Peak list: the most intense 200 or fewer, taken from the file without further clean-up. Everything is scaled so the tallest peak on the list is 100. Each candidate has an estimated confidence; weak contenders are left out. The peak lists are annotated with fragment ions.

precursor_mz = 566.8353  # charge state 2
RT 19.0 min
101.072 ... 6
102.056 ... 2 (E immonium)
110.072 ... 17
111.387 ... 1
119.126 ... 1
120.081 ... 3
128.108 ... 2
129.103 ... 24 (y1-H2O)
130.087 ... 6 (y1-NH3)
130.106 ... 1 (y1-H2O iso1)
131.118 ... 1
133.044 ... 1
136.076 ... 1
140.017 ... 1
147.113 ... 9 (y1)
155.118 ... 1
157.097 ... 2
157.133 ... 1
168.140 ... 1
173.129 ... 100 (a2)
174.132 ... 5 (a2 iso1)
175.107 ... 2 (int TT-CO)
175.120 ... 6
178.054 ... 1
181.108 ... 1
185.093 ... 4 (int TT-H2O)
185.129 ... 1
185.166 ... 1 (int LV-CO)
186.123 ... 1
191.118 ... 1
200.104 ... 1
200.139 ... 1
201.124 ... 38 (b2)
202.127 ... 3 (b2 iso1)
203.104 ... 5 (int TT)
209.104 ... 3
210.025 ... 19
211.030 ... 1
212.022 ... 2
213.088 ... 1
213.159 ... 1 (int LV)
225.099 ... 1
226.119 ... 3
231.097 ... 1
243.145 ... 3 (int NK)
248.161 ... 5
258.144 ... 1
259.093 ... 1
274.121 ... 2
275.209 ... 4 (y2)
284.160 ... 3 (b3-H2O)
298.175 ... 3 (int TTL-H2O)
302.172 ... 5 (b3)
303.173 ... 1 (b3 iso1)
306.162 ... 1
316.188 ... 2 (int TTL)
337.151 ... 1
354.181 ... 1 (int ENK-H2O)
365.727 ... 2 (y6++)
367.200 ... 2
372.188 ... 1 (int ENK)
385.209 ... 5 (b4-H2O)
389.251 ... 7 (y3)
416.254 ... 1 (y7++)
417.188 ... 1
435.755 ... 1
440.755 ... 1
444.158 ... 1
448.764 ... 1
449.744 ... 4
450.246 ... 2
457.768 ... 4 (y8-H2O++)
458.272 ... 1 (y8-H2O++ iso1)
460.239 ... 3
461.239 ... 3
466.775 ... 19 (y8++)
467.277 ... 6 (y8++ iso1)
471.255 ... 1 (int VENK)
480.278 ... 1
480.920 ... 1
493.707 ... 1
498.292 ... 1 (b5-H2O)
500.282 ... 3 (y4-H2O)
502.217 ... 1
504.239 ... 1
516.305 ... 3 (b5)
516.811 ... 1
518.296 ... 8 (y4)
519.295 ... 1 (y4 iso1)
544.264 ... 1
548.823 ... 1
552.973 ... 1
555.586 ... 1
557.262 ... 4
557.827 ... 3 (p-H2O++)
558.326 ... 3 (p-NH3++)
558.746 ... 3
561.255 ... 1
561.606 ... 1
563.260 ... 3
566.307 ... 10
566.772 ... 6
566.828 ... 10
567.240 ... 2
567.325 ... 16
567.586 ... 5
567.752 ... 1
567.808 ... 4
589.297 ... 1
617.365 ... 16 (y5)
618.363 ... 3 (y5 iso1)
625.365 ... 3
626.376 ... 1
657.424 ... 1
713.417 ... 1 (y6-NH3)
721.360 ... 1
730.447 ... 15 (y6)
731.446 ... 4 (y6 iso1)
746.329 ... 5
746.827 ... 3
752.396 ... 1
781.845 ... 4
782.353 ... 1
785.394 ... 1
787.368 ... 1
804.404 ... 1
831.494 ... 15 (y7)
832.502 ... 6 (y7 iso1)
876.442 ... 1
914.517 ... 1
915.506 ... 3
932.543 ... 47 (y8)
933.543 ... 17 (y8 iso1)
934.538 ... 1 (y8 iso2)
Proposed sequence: TVTTLVENKK, confident
Modifications: none | Molecular formula: C49H89N13O17 | Monoisotopic mass: 1131.6499 Da | Precursor error: +5.4 ppm | Backbone bonds with an ion: 8 of 9 | Observed mass: 1131.656 Da | Stretches of unproven order: T1-V2

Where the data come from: Sample from Homo sapiens. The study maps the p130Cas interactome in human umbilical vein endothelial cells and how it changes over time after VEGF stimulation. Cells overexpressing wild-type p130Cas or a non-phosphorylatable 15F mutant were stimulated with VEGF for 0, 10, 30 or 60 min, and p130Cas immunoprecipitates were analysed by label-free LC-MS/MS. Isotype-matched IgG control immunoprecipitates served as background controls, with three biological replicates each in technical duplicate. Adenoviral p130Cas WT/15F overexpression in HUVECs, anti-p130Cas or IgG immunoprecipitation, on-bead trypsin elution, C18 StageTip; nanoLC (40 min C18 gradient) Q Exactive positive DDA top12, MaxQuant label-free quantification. Experimental condition: strain: HUVEC; material: endothelial cell lysate immunoprecipitate; treatment: VEGF; time: 60 min; extract: control IP (mouse IgG); method: nanoLC-MS/MS Q Exactive, label-free DDA. The data were collected using HCD fragmentation.